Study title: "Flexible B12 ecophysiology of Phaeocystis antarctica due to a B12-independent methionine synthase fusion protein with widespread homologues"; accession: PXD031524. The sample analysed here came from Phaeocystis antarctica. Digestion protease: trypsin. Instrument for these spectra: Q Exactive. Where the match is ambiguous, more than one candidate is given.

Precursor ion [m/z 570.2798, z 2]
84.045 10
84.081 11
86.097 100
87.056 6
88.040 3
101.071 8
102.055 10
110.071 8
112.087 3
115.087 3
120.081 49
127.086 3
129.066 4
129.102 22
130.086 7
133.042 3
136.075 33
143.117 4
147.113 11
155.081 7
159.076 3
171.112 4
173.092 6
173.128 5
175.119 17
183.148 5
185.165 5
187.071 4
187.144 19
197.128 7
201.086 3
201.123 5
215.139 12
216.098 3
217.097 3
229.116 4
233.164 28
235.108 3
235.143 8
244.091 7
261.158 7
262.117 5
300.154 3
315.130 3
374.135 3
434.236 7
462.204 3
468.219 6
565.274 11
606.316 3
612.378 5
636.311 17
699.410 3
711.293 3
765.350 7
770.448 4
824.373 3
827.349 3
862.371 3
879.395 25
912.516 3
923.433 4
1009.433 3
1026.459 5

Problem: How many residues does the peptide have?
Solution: It contains 10 residues.

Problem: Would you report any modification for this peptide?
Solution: No modification to report.

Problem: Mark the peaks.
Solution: {"y1": 175.119, "y4": 434.236, "y5": 565.274, "y6": 636.311, "y7": 765.350, "y8": 879.395, "y9": 1026.459, "b2": 261.158, "y8-NH3": 862.371, "y9-NH3": 1009.433, "a2": 233.164, "internal-TA-H2O": 155.081, "internal-TA": 173.092, "internal-EA": 201.086, "internal-NE-CO": 216.098, "internal-NE": 244.091, "internal-FN": 262.117, "internal-NEA": 315.130, "immonium E-H2O": 84.045, "immonium L/I": 86.097, "immonium N": 87.056, "immonium E": 102.055, "immonium R-NH3": 112.087, "immonium F": 120.081}

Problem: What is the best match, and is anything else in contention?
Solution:
  IFNEAMSTAR 0.99

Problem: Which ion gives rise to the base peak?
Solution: The ion at m/z 86.097 is immonium L/I, corresponding to the immonium ion of leucine or isoleucine.